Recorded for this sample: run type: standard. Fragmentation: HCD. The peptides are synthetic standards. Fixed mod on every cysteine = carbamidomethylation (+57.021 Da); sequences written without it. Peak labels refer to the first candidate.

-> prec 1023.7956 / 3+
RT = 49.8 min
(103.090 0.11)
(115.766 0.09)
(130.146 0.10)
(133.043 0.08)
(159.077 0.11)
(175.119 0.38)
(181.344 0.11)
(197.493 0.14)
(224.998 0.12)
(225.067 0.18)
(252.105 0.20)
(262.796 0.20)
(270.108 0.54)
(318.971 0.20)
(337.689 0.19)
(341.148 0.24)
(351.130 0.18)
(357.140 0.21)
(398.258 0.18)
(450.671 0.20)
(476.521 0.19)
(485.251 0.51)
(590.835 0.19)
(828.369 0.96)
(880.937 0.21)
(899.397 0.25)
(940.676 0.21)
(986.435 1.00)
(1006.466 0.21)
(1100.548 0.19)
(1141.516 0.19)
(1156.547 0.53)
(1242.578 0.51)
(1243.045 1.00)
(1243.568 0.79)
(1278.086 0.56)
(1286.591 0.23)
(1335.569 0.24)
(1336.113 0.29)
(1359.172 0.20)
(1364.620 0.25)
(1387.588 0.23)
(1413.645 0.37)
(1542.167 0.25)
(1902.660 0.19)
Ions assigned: y1 +R (175.119), y3 +FY (485.251), y6 +PMD (828.369), y7 +A (899.397), y8 +S (986.435), y10 +GL (1156.547), y21 2+ (1242.578), y22 2+ +A (1278.086), b2 +TG (159.077), int PGD (270.108), int PGDA (341.148), int SPGD (357.140), immonium C(cam) (133.043)
Putative peptide: TGSPGDAPERPPLCDFSEGLSAPMDFYR
ID confidence: probable
Monoisotopic mass: 3068.3644 Da
Mass error: +0.2 ppm
Intensity explained: 44%
Neutral mass: 3068.365 Da
Order not fixed by the main ion series: T1-G2, S3-D6, P8-E18, G19-L20, P23-D25, F26-Y27